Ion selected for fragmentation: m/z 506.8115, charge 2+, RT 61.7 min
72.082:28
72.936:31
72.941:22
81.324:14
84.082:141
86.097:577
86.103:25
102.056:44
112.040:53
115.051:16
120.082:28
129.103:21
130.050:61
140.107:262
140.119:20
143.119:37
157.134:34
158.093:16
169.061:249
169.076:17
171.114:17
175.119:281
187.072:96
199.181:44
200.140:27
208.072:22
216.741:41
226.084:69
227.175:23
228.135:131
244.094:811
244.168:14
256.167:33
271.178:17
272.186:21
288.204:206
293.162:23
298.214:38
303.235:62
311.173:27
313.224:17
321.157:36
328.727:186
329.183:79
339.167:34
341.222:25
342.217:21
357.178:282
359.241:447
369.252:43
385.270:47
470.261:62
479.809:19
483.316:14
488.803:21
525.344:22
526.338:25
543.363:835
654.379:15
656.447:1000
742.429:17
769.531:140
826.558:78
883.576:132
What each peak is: {"86.10": "immonium L/I", "102.06": "a1", "158.09": "y1-NH3", "175.12": "y1", "199.18": "internal LL-CO", "200.14": "internal NL-CO", "226.08": "b2-H2O", "227.18": "internal LL", "228.14": "internal NL", "244.09": "b2", "272.19": "y4^2+", "298.21": "internal LK(prop)", "328.73": "y5^2+", "329.18": "a3", "339.17": "b3-H2O", "342.22": "y2-NH3", "357.18": "b3", "359.24": "y2", "369.25": "internal ALK(prop)", "385.27": "y6^2+", "470.26": "b4", "526.34": "y4-NH3", "543.36": "y4", "654.38": "b6", "656.45": "y5", "769.53": "y6", "883.58": "y7"}
Possible identities:
1) ENLLALK(prop)R 0.75

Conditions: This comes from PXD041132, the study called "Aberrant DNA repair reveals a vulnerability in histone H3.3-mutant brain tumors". Organism(s): Homo sapiens. Sample conditions: strain: U2OS; material: cells (histone gel bands from total extract). Digested with trypsin. Recorded with HCD fragmentation (instrument: Q Exactive HF).